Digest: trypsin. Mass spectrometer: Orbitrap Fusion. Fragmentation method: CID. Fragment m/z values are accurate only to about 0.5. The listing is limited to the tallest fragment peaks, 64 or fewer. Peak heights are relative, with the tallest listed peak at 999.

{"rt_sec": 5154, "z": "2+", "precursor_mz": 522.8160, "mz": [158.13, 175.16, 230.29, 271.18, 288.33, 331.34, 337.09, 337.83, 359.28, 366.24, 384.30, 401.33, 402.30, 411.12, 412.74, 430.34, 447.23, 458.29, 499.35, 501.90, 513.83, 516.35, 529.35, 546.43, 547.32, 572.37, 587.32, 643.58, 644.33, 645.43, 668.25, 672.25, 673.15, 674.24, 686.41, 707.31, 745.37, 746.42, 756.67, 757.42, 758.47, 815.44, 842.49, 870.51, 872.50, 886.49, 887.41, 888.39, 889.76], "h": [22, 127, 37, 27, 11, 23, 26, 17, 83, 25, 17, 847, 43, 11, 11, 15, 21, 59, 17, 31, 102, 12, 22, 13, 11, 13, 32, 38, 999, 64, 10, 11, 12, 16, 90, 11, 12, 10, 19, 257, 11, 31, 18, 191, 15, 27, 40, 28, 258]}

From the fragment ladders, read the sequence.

The neutral mass calculated from the precursor m/z 522.8160 and charge 2+ is 1043.617 Da.

y series, C-terminal end first, starting from the mass of water plus a proton (19.018):
y1 175.16: +156.14 = R
y3 401.33: +226.17 = a gap, perhaps E + P, or L/I + L/I
y? 587.32: +185.99 = a gap, perhaps W, or A + D, or E + G, or S + V
y? 686.41: +99.09 = V
The gap from the last y ion to the whole peptide (MH+) is 358.21, which corresponds to E with the terminal +229.16

b series, read from the N-terminus, beginning at a proton (1.007):
b1 359.28: +358.27 = E with the terminal +229.16
b2 458.29: +99.01 = V
b3 529.35: +71.06 = A
b4 644.33: +114.98 = D
b5 757.42: +113.09 = L/I
b6 870.51: +113.09 = L/I
Going from the last b ion to the whole peptide (MH+ minus water): 156.10 = R

The sequence assigned to this spectrum is [TMT6plex]-EVADLIR, and its computed mass is 1043.618 Da. Caveat: nothing in these steps tells L from I.

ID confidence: probable
What each peak is:
  175.16 y1 +R
  401.33 y3 +LI
  587.32 y5 +AD
  686.41 y6 +V
  359.28 b1 +[TMT6plex]-E
  458.29 b2 +V
  529.35 b3 +A
  644.33 b4 +D
  757.42 b5 +L
  870.51 b6 +I
  158.13 y1-17
  271.18 y2-17
  331.34 a1
  513.83 parent-18^2+
  402.30 y3 isotope
  645.43 b4 isotope
  758.47 b5 isotope